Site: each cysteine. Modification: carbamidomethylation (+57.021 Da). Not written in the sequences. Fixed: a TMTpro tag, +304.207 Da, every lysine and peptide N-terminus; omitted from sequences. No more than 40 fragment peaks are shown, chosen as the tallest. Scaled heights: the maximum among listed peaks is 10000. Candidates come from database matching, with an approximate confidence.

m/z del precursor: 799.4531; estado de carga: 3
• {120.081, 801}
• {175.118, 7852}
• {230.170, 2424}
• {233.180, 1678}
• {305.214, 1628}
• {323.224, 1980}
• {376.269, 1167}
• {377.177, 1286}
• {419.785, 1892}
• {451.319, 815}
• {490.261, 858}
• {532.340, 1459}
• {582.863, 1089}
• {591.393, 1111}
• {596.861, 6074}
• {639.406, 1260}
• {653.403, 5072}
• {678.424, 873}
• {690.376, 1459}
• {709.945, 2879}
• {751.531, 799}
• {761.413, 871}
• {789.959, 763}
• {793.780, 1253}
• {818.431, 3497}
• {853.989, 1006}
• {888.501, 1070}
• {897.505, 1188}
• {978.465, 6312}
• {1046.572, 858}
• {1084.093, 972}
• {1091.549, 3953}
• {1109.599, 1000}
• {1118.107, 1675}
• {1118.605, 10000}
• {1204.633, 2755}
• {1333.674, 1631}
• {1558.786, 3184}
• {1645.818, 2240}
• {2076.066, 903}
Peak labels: none made
Likeliest peptide: none found

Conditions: The sample was prepared from Homo sapiens. The protease here was trypsin. For these measurements the instrument was Orbitrap Exploris 480 and fragmentation was done by HCD.